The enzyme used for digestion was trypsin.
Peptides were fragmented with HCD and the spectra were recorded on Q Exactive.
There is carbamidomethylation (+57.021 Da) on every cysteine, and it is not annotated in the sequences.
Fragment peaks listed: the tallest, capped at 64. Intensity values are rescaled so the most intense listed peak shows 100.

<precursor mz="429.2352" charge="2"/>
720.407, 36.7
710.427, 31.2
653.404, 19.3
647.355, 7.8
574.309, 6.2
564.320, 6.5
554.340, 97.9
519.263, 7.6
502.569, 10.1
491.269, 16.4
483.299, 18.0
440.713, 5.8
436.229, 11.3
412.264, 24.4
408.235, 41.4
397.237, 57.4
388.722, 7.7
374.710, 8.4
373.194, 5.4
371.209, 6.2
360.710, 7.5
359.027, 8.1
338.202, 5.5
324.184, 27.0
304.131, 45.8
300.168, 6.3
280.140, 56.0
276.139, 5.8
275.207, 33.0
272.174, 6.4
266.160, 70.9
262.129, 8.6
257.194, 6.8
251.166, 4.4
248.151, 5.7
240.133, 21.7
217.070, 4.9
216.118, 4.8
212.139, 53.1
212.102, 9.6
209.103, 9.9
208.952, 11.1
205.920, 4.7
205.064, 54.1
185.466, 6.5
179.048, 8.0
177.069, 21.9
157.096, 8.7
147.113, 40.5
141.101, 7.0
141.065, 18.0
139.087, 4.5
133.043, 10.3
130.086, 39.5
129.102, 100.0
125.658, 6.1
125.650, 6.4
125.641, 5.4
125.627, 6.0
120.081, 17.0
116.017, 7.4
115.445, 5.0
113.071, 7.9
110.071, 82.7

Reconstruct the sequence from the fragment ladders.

Taking the precursor at m/z 429.2352 with its charge of 2+, we get a neutral mass of 856.456 Da.

For the y series, read from the C-terminus and start from water plus a proton (19.018):
y1 147.113: +128.095 = K
y2 275.207: +128.094 = K
y3 412.264: +137.057 = H
y4 483.299: +71.035 = A
y5 554.340: +71.041 = A
y6 653.404: +99.064 = V
y7 710.427: +57.023 = G
From the last y ion to the whole peptide (MH+): 147.04 = M(+15.99)

b series, read from the N-terminus, beginning at a proton (1.007):
b2 205.064: +204.057 = maybe G + M(+15.99); order not shown
b3 304.131: +99.067 = V

Peptide match M[Oxidation]GVAAHKK; calc. mass 856.459 Da.

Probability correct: 0.99
Labelled peaks: {"y1-H2O": 129.10, "y5": 554.34, "imm(H)": 110.07, "precursor-CH4SO^2": 397.24, "int(AAH)": 280.14, "b2": 205.06, "b3": 304.13, "int(AAHK)": 408.24, "y1": 147.11, "y1-NH3": 130.09, "y2": 275.21, "y7": 710.43, "y3": 412.26, "a2": 177.07, "b3-CH4SO": 240.13, "y6": 653.40, "y4": 483.30, "b2-CH4SO": 141.07, "b7-CH4SO": 647.36, "b6-CH4SO": 519.26, "y2-H2O": 257.19, "a3": 276.14}